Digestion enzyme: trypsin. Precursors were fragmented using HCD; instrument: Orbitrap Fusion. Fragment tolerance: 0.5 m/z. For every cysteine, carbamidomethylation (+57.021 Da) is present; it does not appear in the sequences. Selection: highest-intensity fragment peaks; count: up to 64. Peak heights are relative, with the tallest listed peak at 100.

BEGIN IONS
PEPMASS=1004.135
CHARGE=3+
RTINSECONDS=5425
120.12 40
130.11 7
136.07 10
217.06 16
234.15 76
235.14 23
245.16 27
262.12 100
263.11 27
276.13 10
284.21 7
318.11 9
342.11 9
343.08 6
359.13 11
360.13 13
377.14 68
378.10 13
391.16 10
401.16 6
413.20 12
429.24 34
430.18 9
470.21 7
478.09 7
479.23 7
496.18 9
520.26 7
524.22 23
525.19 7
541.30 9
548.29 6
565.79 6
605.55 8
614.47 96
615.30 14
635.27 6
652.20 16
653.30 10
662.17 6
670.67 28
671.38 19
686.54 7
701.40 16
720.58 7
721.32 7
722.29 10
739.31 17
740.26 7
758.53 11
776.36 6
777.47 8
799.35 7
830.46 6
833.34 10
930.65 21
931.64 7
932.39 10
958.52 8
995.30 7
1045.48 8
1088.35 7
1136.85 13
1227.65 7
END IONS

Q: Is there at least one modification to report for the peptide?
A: No reportable modification.

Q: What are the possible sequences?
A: NFDFQSPWEGAEYVLPGDEKGSQPQGK
Certainty: 99%

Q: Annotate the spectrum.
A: {"429.24": "y4", "701.40": "y7", "958.52": "y9", "565.79": "y11 2+", "614.47": "y12 2+", "670.67": "y13 2+", "720.58": "y14 2+", "930.65": "y18 2+", "1136.85": "y21 2+", "262.12": "b2", "377.14": "b3", "524.22": "b4", "652.20": "b5", "739.31": "b6", "130.11": "y1-NH3", "245.16": "b2-NH3", "359.13": "b3-H2O", "360.13": "b3-NH3", "635.27": "b5-NH3", "721.32": "b6-H2O", "722.29": "b6-NH3", "777.47": "b13-H2O 2+", "234.15": "a2", "496.18": "a4", "932.39": "b16-H2O 2+ or b16-NH3 2+", "120.12": "immonium F", "136.07": "immonium Y", "378.10": "b3 isotope", "430.18": "y4 isotope", "525.19": "b4 isotope", "740.26": "b6 isotope"}

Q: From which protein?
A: NADH-quinone oxidoreductase subunit C (nuoC, A0ABU5LNP7, Sphingomonas sanguinis), residues 184 to 210.

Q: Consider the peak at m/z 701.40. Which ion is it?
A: m/z: 701.40 | Ion: y7 | Description: the last 7 residues (GSQPQGK), charge 1+